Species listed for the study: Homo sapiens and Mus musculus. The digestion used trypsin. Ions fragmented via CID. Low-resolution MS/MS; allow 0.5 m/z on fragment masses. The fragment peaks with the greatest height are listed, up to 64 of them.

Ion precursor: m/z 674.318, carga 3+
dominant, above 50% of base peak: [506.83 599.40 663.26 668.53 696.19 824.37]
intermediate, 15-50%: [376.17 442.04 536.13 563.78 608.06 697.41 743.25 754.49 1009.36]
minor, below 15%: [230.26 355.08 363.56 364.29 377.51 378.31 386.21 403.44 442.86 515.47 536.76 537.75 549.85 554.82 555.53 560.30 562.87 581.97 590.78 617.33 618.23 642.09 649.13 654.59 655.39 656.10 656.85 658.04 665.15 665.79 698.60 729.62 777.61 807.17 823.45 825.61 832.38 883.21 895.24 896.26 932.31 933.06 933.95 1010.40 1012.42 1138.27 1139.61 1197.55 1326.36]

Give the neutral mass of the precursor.
2019.932 Da. Working: subtract the proton mass 1.00728 from the m/z, then multiply by 3.

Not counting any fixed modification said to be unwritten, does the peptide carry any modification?
Yes. Modification(s): a TMT 6/10/11-plex tag on the N-terminus, carbamidomethylation on C11, carbamidomethylation on C12 and a TMT 6/10/11-plex tag on K13.

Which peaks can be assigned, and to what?
y1 +K(tmt) at 376.17, y2 +C(cam) at 536.13, y3 +C(cam) at 696.19, y4 +Q at 824.37, y5 +A at 895.24, y6 +N at 1009.36, y7 +E at 1138.27, y12^2+ at 832.38, b3 +(tmt)-QAM at 560.30, b4 +G at 617.33, b5 +H at 754.49, b6 +E at 883.21, b6^2+ at 442.04, b7 +E at 1012.42, b7^2+ at 506.83, b8^2+ +N at 563.78, b9 +A at 1197.55, b9^2+ at 599.40, b10^2+ +Q at 663.26, b11^2+ +C(cam) at 743.25, y4-17 at 807.17, b10-18^2+ or b10-17^2+ at 654.59, b12^2+ or y12-18^2+ at 823.45, p-18^3+ at 668.53, b4 isotope at 618.23, y5 isotope at 896.26, y6 isotope at 1010.40

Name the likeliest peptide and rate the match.
- (tmt)-QAMGHEENAQC(cam)C(cam)K(tmt) (very strong, 99%)

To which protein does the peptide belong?
Leucine-rich repeat and fibronectin type-III domain-containing protein 5 (Lrfn5, Q8BXA0, Mus musculus), residues 592 to 604.